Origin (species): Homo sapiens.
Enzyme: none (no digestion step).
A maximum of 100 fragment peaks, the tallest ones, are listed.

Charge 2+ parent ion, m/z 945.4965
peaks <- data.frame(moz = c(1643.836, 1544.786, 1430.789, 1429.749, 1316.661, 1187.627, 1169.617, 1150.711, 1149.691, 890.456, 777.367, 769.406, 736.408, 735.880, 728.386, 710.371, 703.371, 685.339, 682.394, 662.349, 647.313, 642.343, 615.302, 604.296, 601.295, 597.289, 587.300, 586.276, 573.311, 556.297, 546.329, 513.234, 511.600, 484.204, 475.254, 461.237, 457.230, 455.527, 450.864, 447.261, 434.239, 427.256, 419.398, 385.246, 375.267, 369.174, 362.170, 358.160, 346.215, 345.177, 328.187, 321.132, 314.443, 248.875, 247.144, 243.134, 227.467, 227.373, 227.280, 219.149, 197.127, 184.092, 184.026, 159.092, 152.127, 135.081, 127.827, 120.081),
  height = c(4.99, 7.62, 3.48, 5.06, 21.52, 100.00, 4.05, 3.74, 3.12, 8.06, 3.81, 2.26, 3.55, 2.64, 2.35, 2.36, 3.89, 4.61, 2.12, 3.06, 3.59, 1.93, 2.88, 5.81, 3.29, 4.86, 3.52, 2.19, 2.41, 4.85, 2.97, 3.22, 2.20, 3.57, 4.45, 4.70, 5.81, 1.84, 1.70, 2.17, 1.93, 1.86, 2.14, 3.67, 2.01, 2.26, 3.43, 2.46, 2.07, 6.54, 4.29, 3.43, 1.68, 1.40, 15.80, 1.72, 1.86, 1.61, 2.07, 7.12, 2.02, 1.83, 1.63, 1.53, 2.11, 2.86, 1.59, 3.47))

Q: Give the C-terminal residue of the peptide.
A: Threonine, i.e. T.

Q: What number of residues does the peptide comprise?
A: It has 17 residues.

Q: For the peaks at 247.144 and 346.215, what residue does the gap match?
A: Here the gap is 99.071, a match for valine (V) with its residue mass of 99.068.

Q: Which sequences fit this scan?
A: VFVDLEPTVIDEVRTGT
Probability: 0.99

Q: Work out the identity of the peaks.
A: 120.081 imm(F); 219.149 a2; 243.134 internal LE; 247.144 b2; 328.187 internal VDL; 346.215 b3; 358.160 internal DLE; 362.170 internal FVD; 434.239 y4; 457.230 internal VDLE; 461.237 b4; 475.254 internal FVDL; 662.349 y6; 703.371 b6; 777.367 y7; 890.456 y8; 1169.617 y11-H2O; 1187.627 y11; 1316.661 y12; 1429.749 y13; 1544.786 y14; 1643.836 y15

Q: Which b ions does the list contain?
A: b2, b3, b4 and b6.

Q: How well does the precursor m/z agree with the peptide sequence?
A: Theory gives m/z 945.4964; the error is then +0.1 ppm.

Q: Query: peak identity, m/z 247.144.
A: The ion at m/z 247.144 is b2, corresponding to the first 2 residues (VF), charge 1+.